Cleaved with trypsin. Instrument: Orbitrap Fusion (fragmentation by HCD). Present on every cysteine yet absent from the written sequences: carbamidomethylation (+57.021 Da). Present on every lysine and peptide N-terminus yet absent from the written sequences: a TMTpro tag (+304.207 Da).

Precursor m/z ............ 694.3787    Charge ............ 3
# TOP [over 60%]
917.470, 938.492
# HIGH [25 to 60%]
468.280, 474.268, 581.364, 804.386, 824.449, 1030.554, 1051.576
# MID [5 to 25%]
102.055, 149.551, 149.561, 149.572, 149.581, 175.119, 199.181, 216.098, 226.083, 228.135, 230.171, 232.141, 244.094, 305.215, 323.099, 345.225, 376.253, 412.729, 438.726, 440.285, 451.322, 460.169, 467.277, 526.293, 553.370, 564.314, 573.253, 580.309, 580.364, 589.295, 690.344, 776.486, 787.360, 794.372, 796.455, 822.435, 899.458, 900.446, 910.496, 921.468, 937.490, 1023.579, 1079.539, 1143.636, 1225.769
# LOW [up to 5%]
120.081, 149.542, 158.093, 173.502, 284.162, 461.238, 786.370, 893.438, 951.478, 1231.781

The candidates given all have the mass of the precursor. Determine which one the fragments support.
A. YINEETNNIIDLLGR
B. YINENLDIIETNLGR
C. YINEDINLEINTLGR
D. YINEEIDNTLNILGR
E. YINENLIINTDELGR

E

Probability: 0.99
Labelled peaks: 102.055 immonium E, 158.093 y1-NH3, 175.119 y1, 216.098 int NT, 226.083 int NE-H2O, 228.135 int IN, 232.141 y2, 244.094 int NE, 305.215 tag ion, 345.225 y3, 440.285 a1, 460.169 int NTDE, 468.280 b1, 474.268 y4, 553.370 a2, 581.364 b2, 589.295 y5, 690.344 y6, 786.370 y7-H2O, 787.360 y7-NH3, 796.455 a4, 804.386 y7, 824.449 b4, 899.458 y8-H2O, 900.446 y8-NH3, 910.496 a5, 917.470 y8, 921.468 b5-NH3, 938.492 b5, 1023.579 a6, 1030.554 y9, 1051.576 b6, 1143.636 y10